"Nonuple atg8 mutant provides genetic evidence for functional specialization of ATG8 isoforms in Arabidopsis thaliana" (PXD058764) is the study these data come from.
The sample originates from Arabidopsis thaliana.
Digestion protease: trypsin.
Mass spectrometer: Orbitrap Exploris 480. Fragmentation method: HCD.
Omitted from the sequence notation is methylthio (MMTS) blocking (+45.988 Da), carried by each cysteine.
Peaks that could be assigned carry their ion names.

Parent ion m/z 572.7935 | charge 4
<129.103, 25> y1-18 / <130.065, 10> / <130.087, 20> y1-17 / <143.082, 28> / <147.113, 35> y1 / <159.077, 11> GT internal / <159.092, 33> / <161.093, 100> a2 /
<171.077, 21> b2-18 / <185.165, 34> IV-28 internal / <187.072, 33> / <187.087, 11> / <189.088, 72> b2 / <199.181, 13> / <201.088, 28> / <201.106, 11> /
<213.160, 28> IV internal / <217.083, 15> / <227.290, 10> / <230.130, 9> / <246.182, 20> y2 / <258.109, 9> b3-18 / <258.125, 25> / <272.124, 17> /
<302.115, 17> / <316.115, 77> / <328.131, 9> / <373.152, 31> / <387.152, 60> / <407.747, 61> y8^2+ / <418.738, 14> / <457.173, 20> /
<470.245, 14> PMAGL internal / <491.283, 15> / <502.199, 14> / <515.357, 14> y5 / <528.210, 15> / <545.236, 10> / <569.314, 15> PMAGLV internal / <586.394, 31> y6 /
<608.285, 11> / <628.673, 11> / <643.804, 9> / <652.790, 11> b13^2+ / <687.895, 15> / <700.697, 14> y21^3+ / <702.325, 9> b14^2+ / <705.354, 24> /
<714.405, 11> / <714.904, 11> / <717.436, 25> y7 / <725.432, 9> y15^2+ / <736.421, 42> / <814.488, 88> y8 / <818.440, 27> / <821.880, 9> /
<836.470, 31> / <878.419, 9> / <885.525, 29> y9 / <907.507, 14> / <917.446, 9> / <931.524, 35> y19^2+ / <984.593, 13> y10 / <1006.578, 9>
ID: TSSETSSHPPGTIVAPMAGLVVK plus a sodium ion in place of a proton (+21.982 Da), site not determined
Confidence: 90%